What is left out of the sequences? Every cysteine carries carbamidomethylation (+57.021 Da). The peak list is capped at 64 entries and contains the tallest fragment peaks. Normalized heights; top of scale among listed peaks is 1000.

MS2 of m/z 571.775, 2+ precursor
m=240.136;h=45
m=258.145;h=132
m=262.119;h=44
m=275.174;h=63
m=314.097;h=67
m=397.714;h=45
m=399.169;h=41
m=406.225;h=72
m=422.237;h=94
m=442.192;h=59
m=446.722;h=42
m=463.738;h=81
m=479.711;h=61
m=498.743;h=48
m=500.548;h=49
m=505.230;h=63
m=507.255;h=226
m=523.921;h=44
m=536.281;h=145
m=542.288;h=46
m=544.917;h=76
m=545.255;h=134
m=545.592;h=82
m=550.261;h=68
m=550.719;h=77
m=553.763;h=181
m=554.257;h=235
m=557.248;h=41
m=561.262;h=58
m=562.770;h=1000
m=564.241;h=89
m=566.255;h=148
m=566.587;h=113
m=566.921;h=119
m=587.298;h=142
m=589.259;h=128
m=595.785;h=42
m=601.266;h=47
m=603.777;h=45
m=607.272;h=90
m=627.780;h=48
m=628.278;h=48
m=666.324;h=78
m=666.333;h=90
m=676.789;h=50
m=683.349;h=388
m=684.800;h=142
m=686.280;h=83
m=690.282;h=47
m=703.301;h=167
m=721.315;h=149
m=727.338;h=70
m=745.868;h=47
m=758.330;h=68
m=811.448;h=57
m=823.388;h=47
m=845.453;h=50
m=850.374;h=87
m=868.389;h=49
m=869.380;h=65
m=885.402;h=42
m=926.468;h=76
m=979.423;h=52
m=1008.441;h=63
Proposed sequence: ESDKFNFQK
Confidence: near certain, 99%
Competing matches: none in contention
Mods: none
Elemental formula: C51H75N13O17
Monoisotopic mass: 1141.5404 Da
Explained intensity: 53%
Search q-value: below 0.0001
Precursor neutral mass: 1141.535 Da
Stretches of unproven order: Q8-K9
Labelled peaks: 562.770 precursor-H2O^2+ | 683.349 y5 | 507.255 y8^2+ | 703.301 b6-H2O | 721.315 b6 | 536.281 y4 | 258.145 y2-NH3 | 589.259 b5-H2O | 422.237 y3 | 607.272 b5 | 850.374 b7-H2O | 463.738 y7^2+ | 666.324 y5-NH3 | 926.468 y7 | 406.225 y6^2+ | 314.097 b3-H2O | 275.174 y2 | 442.192 b4-H2O | 811.448 y6 | 979.423 b8-NH3 | 868.389 b7 | 498.743 y8-NH3^2+ | 397.714 y6-NH3^2+ | 262.119 internal FN

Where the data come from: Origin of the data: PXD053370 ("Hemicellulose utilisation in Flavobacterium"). The biological source of the sample is Flavobacterium sp. F52. Conditions of this sample: strain: DSM2064 (UW101); material: whole cells; medium: minimal A medium with xyloglucan. Digestion was done with trypsin. Measured on Orbitrap Fusion.